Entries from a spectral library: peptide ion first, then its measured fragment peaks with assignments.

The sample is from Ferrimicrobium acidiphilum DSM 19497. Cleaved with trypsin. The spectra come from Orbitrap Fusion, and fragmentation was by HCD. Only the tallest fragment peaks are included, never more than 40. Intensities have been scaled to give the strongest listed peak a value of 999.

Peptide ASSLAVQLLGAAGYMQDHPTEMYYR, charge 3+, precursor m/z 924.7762
173.386	218	?
173.405	129	?
228.097	87	b3-H2O
341.180	74	b4-H2O
359.191	87	b4
402.235	66	a5
430.229	153	b5
511.283	78	b6-H2O
529.295	116	b6
657.361	87	b7
752.430	74	b8-H2O
770.443	129	b8
845.853	271	y13++
881.374	238	y14++
881.876	319	y14++ M+1
916.895	196	y15++
917.393	245	y15++ M+1
931.378	98	?
936.895	80	y16-NH3++
945.402	999	y16++
959.431	433	y7
1001.944	785	y17++
1058.487	431	y18++
1058.987	678	y18++ M+1
1060.546	100	?
1087.526	90	?
1096.495	271	y8
1113.508	75	y19-H2O++
1114.008	279	y19-NH3++
1122.514	475	y19++
1157.538	114	?
1172.051	309	y20++
1172.551	519	y20++ M+1
1180.073	69	?
1207.565	150	y21++
1208.069	311	y21++ M+1
1231.103	75	?
1320.624	70	?
1339.577	72	y10
1690.696	111	y13
Reliability: 0.99

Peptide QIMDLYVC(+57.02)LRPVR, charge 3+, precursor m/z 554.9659
163.111	62	?
169.134	15	PV-CO internal
173.393	49	?
175.118	29	y1
196.144	79	?
197.128	87	PV internal
214.154	139	a2
224.139	53	b2-H2O
242.150	50	b2
247.074	56	MD internal
355.179	18	b3-H2O
356.165	38	b3-NH3
360.160	16	IMD internal
371.240	24	y3
400.732	35	y6++
425.187	24	?
450.266	133	y7++
470.207	27	b4-H2O
471.192	77	b4-NH3
531.798	333	y8++
548.963	764	p-H2O+++
549.297	999	p-H2O+++ M+1
584.278	18	b5-NH3
588.341	373	y9++
601.331	38	?
636.850	21	y10-H2O++
637.349	30	y10-H2O++ M+1
645.855	614	y10++
702.371	34	y11-H2O++
711.375	861	y11++
711.770	16	?
716.374	17	?
716.868	28	?
767.916	82	y12++
783.432	38	y6-NH3
784.368	42	?
823.438	16	?
823.935	18	?
882.497	23	y7-NH3
1247.622	15	?
Reliability: 0.99